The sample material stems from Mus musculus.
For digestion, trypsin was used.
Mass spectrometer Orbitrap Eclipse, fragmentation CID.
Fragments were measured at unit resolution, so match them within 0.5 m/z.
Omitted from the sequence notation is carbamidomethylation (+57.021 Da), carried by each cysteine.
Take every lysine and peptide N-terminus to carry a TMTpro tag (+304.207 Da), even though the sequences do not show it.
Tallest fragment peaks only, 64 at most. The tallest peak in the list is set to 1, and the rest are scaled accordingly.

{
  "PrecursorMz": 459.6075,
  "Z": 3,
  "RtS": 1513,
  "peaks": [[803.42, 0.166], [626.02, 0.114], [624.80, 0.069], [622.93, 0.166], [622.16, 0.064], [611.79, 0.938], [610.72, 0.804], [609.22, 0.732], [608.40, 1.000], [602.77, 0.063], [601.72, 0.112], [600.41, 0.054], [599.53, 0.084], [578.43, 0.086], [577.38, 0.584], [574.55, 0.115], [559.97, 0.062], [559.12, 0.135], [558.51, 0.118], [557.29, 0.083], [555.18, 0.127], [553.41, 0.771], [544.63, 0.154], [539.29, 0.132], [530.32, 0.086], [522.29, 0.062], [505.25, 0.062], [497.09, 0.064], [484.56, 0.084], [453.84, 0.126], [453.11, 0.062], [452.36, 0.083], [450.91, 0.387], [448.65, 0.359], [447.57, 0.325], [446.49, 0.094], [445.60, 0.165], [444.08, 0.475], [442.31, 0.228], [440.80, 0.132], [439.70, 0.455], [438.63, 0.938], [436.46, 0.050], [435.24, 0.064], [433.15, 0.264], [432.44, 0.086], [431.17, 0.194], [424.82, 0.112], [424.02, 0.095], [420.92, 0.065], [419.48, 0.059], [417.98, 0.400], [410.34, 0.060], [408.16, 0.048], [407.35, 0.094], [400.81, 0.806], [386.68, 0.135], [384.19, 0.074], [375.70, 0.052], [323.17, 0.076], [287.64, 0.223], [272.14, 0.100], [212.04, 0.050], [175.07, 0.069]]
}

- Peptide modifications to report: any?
  None.

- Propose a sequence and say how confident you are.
  IRPEPAHPR (95%)

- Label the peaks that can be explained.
  400.81: b4++, 553.41: b7++, 577.38: y5, 287.64: b2++, 803.42: y7, 453.84: prec-H2O+++, 574.55: b2, 601.72: b8++, 272.14: y2, 578.43: y5 isotope, 557.29: b2-NH3, 175.07: y1

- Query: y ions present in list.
  y1, y2, y5 and y7.

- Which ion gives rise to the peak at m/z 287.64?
  m/z: 287.64 | Ion: b2++ | Description: the first 2 residues (IR), charge 2+

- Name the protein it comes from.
  Cell adhesion molecule 3 (Cadm3, Q99N28), residues 235 to 243.

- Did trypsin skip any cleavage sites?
  No.